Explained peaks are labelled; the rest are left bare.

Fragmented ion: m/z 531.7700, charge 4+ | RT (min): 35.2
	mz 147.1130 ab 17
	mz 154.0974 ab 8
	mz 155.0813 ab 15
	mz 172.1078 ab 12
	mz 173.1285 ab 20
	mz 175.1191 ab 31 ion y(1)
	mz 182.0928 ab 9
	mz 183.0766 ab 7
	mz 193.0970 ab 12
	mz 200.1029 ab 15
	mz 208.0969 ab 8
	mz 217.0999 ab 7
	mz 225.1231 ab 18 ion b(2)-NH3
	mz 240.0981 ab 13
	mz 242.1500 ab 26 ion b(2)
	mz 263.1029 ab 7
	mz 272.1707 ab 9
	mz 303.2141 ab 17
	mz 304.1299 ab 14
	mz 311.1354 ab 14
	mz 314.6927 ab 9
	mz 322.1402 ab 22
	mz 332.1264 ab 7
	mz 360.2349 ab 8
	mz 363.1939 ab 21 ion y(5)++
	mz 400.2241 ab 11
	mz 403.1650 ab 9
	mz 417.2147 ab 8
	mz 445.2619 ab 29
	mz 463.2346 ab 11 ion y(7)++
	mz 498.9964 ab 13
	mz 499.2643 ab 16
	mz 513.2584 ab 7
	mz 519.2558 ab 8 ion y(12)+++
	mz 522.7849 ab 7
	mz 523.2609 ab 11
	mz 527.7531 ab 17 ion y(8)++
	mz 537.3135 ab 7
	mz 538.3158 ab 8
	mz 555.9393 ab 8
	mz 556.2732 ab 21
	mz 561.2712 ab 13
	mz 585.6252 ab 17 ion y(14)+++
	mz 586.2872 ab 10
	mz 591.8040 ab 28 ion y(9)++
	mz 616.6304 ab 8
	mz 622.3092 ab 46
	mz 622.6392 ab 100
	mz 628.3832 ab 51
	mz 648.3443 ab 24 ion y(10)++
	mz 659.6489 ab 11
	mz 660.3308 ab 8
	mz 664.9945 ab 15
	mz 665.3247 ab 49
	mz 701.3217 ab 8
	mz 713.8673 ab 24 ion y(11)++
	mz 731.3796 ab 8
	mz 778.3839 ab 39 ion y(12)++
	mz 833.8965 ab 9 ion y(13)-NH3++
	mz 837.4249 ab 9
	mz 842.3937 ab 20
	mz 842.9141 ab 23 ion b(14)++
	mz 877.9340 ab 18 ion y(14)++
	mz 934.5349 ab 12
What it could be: {"LQQAQEMLKEAEERHQR": 0.99}
Intensity explained: 29%; Bond coverage: 11 of 16; Taxon: Homo sapiens; Precursor neutral mass: 2123.051 Da

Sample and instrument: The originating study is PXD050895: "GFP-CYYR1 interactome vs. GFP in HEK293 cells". Sample origin: Homo sapiens. The study asks which proteins interact with the previously uncharacterised protein CYYR1. HEK293 cells were transfected with GFP-CYYR1 or GFP alone, and lysates were purified on GFP-Trap resin and compared by label-free quantitative proteomics, with five biological replicates per condition. The proteins had been digested by trypsin. Note that the data were acquired on Q Exactive HF-X with HCD fragmentation.